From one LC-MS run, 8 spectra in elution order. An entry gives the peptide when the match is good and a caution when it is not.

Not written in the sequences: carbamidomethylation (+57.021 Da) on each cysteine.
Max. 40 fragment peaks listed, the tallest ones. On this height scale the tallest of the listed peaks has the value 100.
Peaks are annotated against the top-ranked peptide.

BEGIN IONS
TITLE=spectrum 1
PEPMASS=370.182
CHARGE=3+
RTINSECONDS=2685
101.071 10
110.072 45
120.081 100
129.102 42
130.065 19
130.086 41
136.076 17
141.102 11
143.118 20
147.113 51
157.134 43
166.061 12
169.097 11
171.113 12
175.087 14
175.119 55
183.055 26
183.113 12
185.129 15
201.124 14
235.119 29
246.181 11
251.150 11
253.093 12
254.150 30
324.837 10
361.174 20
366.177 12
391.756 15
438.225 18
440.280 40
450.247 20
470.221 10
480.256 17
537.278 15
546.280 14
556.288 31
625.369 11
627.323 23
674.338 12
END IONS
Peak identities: 147.113 -> y1, 246.181 -> y2, 470.221 -> y7++, 169.097 -> b2, 129.102 -> y1-H2O, 130.086 -> y1-NH3, 438.225 -> y7-CH4SO++, 141.102 -> a2, 110.072 -> H immonium, 120.081 -> F immonium
Potential peptides:
- APHDFM(ox)FVK as its M+1 isotope (uncertain)

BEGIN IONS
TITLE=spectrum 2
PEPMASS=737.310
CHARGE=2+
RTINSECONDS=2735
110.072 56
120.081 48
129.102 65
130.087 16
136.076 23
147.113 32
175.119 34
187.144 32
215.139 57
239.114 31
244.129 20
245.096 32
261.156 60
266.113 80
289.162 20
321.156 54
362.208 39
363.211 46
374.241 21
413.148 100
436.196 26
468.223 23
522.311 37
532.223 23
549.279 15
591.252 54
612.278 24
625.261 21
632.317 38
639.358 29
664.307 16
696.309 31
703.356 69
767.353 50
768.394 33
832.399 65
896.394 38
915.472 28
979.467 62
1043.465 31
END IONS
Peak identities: 175.119 -> y1, 289.162 -> y2, 767.353 -> y6, 896.394 -> y7, 1043.465 -> y8, 266.113 -> b3-H2O, 413.148 -> b4-H2O, 120.081 -> F immonium
Potential peptides:
- EGPM(ox)FEAMIM(diox)NR (uncertain)
- EGPM(ox)FEAM(diox)IMNR (uncertain)
These differ only in where the modification sits.

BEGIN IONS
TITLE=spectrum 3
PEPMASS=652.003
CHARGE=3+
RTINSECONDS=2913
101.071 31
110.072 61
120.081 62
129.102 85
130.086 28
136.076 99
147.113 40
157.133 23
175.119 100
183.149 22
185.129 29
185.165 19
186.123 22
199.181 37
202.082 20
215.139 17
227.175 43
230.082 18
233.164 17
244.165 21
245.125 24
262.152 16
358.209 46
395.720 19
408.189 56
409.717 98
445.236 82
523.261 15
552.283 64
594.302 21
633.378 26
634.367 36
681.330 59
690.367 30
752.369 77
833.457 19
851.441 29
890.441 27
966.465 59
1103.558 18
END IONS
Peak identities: 175.119 -> y1, 523.261 -> y4, 594.302 -> y5, 681.330 -> y6, 752.369 -> y7, 851.441 -> y8, 966.465 -> y9, 690.367 -> b6, 409.717 -> b7++, 445.236 -> b8++, 1103.558 -> b10, 552.283 -> b10++, 890.441 -> b17++, 202.082 -> int(SN), 101.071 -> Q immonium, 110.072 -> H immonium, 120.081 -> F immonium
Potential peptides:
- RPLHS(fo)AQAVDVASASNFR (outside chance)
- (fo)-RPLHSAQAVDVASASNFR (outside chance)
These differ only in where the modification sits.

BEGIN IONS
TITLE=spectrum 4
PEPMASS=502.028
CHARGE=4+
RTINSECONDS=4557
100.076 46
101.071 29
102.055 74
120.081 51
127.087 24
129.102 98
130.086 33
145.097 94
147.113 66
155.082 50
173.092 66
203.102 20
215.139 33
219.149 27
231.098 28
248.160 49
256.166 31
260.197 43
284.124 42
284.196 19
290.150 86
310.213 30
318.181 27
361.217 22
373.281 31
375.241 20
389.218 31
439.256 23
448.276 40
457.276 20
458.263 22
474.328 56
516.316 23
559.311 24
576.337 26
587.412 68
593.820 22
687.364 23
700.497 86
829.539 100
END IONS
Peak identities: 147.113 -> y1, 248.160 -> y2, 448.276 -> y4, 576.337 -> y5, 173.092 -> b3++, 458.263 -> b4, 687.364 -> b6, 593.820 -> b10++, 129.102 -> y1-H2O, 130.086 -> y1-NH3, 559.311 -> y5-NH3, 101.071 -> Q immonium, 102.055 -> E immonium
Potential peptides:
- KSEIQTLKEEIEQSLTK as its M+1 isotope (secure)

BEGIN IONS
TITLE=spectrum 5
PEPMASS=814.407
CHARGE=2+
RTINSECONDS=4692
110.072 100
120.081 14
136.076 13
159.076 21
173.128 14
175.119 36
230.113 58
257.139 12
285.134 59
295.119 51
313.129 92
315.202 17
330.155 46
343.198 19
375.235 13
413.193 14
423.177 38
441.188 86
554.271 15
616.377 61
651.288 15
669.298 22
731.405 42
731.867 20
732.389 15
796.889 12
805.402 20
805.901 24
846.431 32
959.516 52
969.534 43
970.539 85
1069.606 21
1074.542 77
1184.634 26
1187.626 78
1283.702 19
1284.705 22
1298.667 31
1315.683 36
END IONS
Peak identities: 175.119 -> y1, 375.235 -> y3, 616.377 -> y5, 731.405 -> y6, 846.431 -> y7, 959.516 -> y8, 1074.542 -> y9, 1187.626 -> y10, 1315.683 -> y11, 313.129 -> b2, 441.188 -> b3, 554.271 -> b4, 669.298 -> b5, 1298.667 -> y11-NH3, 295.119 -> b2-H2O, 423.177 -> b3-H2O, 651.288 -> b5-H2O, 285.134 -> a2, 413.193 -> a3, 805.402 -> precursor-H2O++, 805.901 -> precursor-NH3++, 110.072 -> H immonium, 120.081 -> F immonium
Potential peptides:
- (fo)-FHQLDIDDLQSIR (probable)

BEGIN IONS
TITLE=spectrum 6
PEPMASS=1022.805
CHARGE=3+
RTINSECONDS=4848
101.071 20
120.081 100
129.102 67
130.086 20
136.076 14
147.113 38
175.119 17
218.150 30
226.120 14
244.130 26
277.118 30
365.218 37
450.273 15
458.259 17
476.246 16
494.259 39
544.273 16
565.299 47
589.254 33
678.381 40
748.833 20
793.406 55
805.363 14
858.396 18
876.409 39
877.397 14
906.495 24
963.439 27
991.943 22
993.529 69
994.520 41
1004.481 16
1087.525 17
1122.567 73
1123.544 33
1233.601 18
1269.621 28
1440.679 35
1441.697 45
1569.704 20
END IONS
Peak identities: 147.113 -> y1, 218.150 -> y2, 365.218 -> y3, 494.259 -> y4, 565.299 -> y5, 678.381 -> y6, 793.406 -> y7, 906.495 -> y8, 993.529 -> y9, 1122.567 -> y10, 1269.621 -> y11, 1440.679 -> y13, 244.130 -> b2, 458.259 -> b4, 805.363 -> b7, 876.409 -> b8, 963.439 -> b9, 748.833 -> b14++, 129.102 -> y1-H2O, 130.086 -> y1-NH3, 476.246 -> y4-H2O, 226.120 -> b2-H2O, 858.396 -> b8-H2O, 277.118 -> int(FE), 101.071 -> Q immonium, 120.081 -> F immonium
Potential peptides:
- DKLTEM(ox)AASSQGNFEGNFESLDLAEFAK as its M+1 isotope (favoured)
- DKLTEM(ox)AASSQGNFEGN(deam)FESLDLAEFAK (outside chance)
A deamidated peptide is hard to tell from a heavier isotope of the unmodified one.

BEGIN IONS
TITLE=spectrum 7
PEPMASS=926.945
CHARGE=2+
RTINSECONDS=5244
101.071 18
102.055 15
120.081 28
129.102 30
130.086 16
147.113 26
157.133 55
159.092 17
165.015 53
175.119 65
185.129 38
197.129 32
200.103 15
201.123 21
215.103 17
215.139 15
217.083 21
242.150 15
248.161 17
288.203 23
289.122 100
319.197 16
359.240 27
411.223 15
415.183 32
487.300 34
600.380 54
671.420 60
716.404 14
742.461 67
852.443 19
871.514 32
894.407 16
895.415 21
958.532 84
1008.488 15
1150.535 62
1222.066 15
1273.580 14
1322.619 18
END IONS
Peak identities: 147.113 -> y1, 248.161 -> y2, 319.197 -> y3, 716.404 -> y6, 289.122 -> b2, 129.102 -> y1-H2O, 130.086 -> y1-NH3, 101.071 -> Q immonium, 102.055 -> E immonium, 120.081 -> F immonium
Potential peptides:
- (fo)-LM(ox)LESQEFDHFLATK (outside chance)

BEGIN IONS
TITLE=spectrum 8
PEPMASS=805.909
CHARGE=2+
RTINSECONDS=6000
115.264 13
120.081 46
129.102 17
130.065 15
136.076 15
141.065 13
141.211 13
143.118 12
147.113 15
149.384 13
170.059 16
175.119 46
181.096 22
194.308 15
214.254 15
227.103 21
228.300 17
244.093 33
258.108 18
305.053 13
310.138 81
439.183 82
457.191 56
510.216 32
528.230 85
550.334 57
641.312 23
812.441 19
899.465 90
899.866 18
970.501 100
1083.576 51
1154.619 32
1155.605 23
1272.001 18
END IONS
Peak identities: 175.119 -> y1, 550.334 -> y4, 812.441 -> y6, 899.465 -> y7, 970.501 -> y8, 1083.576 -> y9, 1154.619 -> y10, 227.103 -> b2, 457.191 -> b4, 528.230 -> b5, 641.312 -> b6, 310.138 -> b3-H2O, 439.183 -> b4-H2O, 510.216 -> b5-H2O, 120.081 -> F immonium, 136.076 -> Y immonium
Potential peptides:
- (fo)-TPTEALASFDYIVR (probable)

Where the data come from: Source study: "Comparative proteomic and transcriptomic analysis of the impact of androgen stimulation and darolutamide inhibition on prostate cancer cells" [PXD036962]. The sample derives from Homo sapiens. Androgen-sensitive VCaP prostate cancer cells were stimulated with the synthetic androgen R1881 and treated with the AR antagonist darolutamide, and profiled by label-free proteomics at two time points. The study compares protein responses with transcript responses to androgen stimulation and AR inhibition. Experimental condition: strain: VCaP; material: prostate cancer cell line. Digestion was done with trypsin. The spectra come from Q Exactive Plus, and fragmentation was by HCD.